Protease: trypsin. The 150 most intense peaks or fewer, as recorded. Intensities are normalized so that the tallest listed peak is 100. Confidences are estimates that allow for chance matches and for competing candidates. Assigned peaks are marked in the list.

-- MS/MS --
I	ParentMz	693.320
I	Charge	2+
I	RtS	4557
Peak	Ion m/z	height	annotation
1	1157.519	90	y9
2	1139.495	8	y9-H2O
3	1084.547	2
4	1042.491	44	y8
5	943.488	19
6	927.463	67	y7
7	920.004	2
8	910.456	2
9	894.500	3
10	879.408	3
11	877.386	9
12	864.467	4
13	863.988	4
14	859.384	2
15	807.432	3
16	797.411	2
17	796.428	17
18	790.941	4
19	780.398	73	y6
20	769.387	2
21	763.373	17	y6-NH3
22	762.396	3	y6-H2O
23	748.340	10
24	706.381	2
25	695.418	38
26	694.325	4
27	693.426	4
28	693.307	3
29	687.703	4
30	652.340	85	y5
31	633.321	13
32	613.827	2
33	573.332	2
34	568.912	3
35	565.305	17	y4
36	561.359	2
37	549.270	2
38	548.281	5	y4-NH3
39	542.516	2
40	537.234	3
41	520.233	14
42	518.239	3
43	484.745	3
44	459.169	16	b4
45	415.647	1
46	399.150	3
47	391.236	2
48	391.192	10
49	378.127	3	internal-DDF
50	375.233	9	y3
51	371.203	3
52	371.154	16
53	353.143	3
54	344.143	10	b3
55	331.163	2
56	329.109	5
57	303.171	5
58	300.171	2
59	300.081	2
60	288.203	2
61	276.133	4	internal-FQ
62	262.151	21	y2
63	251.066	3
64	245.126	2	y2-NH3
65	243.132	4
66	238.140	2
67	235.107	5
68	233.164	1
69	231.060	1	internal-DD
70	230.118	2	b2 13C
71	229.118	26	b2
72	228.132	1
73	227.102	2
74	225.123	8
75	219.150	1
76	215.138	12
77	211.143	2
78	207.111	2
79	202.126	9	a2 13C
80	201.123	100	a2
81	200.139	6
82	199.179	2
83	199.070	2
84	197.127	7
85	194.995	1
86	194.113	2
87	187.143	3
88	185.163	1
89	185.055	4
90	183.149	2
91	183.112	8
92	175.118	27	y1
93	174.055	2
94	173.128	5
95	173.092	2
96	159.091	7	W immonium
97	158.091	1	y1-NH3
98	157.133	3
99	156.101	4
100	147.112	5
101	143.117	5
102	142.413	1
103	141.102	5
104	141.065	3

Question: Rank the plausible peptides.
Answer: DLDDFQSW[+3.9949]LSR, 0.90